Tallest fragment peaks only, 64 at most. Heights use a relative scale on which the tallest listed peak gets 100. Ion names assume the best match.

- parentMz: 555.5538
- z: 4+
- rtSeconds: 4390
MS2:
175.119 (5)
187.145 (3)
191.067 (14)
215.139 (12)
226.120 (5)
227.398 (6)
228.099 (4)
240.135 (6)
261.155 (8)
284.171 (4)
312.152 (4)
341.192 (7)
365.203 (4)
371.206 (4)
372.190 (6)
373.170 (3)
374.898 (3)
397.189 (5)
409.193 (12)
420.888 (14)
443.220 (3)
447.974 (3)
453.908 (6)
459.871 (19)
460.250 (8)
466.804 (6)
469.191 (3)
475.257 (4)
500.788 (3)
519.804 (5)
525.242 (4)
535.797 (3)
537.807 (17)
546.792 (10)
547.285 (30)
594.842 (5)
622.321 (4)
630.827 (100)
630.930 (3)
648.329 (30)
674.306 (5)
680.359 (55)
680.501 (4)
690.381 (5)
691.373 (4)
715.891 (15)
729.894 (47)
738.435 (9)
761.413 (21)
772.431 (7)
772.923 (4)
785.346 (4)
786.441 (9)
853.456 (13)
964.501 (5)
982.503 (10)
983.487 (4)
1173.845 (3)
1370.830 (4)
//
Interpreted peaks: 261.155 is y2 +NK, 460.250 is y4 +AQ, 547.285 is y5 +S, 648.329 is y6 +T, 761.413 is y7 +L, 365.203 is b3 +RAH, 312.152 is b5++ +EE, 475.257 is b8++ +GLR, 630.827 is b11++ +PVD, 420.888 is b11+++, 680.359 is b12++ +V, 453.908 is b12+++, 729.894 is b13++ +V, 786.441 is b14++ +L, 371.206 is y3-H2O, 372.190 is y3-NH3, 443.220 is y4-NH3, 622.321 is b11-NH3++, 187.145 is internal LT-CO, 215.139 is internal LT
Call: RAHEEGLRPVDVVLTSAQNK [99%]
Modifications: none | Calculated mass: 2218.1818 Da | From protein: GTP-binding protein (SPD_1559, A0A0H2ZN17) | Residues: 128-147 | Species: Streptococcus pneumoniae | Measured neutral mass: 2218.186 Da

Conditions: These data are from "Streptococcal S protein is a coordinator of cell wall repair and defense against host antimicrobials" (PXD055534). The sample originates from Streptococcus pneumoniae D39. Peptides were generated by digestion with trypsin. Instrument | Orbitrap Exploris 480.